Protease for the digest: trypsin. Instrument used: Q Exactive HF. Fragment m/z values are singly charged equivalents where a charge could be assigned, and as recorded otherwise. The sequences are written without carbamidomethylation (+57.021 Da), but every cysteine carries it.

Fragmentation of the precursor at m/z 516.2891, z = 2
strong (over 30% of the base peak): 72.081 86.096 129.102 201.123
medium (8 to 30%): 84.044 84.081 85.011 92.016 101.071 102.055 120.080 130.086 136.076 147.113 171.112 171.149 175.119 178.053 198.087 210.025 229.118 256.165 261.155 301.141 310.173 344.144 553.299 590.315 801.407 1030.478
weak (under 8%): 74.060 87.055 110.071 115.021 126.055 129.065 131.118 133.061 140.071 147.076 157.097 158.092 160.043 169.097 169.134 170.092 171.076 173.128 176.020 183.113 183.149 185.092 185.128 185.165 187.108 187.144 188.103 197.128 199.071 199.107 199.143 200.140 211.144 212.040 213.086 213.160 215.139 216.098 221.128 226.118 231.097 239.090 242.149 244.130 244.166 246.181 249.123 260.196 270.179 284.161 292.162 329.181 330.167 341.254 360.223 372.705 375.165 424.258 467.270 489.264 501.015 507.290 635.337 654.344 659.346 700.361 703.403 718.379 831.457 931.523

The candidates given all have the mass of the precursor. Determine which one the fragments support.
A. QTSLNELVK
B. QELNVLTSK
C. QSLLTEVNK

Answer: C
Matched b and y ions per candidate: 2 for A, 1 for B and 8 for C.

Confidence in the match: 99%
Fragment matches: imm V at 72.08, imm L/I at 86.10, y1-H2O at 129.10, y1 at 147.11, y2 at 261.16, imm E at 102.06, y1-NH3 at 130.09, y5 at 590.32, imm E-H2O at 84.04, imm K-NH3 at 84.08, a1 at 101.07, b2-H2O at 198.09, precursor-H2O++ at 507.29, y2-NH3 at 244.13, y3 at 360.22, y4 at 489.26, b6-H2O at 654.34, int(TEV) at 330.17, b2 at 216.10, y6 at 703.40, b4-H2O at 424.26, imm T at 74.06, imm N at 87.06, b2-NH3 at 199.07, b3 at 329.18, a2 at 188.10